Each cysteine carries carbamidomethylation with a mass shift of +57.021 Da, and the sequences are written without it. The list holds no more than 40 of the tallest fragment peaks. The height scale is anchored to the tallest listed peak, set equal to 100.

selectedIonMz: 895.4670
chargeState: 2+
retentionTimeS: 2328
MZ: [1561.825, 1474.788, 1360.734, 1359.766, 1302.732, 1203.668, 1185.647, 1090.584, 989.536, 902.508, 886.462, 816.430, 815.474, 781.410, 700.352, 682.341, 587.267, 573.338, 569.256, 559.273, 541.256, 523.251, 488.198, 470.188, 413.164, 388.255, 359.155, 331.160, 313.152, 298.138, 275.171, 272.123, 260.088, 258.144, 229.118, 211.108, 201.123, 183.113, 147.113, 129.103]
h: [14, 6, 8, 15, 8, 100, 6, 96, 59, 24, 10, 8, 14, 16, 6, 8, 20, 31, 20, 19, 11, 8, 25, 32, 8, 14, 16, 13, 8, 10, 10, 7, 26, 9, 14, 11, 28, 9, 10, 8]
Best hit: EVSDGVLTSSK[GG]GQLQK (99%)
Modified residues: a diglycine remnant of ubiquitin on K11 | Error: -1.3 ppm | Matched intensity: 91% | Bond coverage: 13 of 15 | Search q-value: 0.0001 | Protein match: Perilipin-2 (Plin2, P43883) | Organism: Mus musculus | Residues the ladder does not order: E1-V2, G12-Q13
Fragment assignments: y1-H2O 129.103; y1 147.113; a2 201.123; b2-H2O 211.108; b2 229.118; y2-NH3 258.144; internal SDG 260.088; internal DGV 272.123; y2 275.171; b3-H2O 298.138; internal VSDG 359.155; y3 388.255; b4-H2O 413.164; b5-H2O 470.188; b5 488.198; a6 559.273; b6-H2O 569.256; y5 573.338; b6 587.267; b7-H2O 682.341; b7 700.352; y14++ 781.410; y6 815.474; precursor-H2O++ 886.462; y7 902.508; y8 989.536; y9 1090.584; y10-H2O 1185.647; y10 1203.668; y11 1302.732; y12 1359.766; y13 1474.788; y14 1561.825

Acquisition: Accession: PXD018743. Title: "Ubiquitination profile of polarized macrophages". Sample: Mus musculus. Experimental condition: material: macrophages; treatment: vehicle (PBS); extract: K-ε-GG ubiquitin remnant peptide enrichment. Peptides were generated by digestion with trypsin. Instrument = Q Exactive; fragmentation = HCD.